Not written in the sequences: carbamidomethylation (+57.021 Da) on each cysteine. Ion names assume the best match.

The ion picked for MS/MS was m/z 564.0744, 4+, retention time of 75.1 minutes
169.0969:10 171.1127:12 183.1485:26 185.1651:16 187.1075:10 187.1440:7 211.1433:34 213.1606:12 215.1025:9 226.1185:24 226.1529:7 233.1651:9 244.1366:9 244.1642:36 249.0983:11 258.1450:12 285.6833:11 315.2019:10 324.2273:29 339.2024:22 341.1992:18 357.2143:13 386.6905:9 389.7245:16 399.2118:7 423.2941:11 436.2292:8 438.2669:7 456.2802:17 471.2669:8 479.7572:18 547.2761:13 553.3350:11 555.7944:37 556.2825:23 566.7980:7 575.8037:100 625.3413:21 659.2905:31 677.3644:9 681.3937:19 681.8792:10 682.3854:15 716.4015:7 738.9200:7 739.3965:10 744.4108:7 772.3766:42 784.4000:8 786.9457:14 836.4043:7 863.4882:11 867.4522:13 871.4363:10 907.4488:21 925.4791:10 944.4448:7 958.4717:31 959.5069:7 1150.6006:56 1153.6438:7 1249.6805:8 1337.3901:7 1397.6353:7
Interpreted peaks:
244.16 y2+
315.20 y3+
925.48 y8+
1150.60 y10+
575.80 y10++
1249.68 y11+
625.34 y11++
681.88 y12++
786.95 y14++
215.10 b2+
456.28 b4+
553.34 b5+
681.39 b6+
341.20 b6++
389.72 b7++
226.15 y2-H2O+
566.80 y10-H2O++
438.27 b4-H2O+
187.11 a2+
324.23 int PLI
339.20 int LPQ
357.21 int DKL
423.29 int PLIV
682.39 y12++ isotope
Best hit: VDKLPQPLIVPQCHTVLAPK (very strong, 99%)
Mods: only the fixed ones
Formula: C103H173N27O27S
Monoisotopic mass: 2252.2715 Da
Bonds covered: 11 of 19

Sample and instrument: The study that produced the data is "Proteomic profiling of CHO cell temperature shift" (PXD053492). Organism(s): Cricetulus griseus. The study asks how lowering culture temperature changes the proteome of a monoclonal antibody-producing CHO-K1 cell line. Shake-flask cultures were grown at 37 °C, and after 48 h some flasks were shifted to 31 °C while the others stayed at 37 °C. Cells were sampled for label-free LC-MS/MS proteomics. Proteins were digested with trypsin. Instrument: Orbitrap Eclipse (fragmentation by HCD).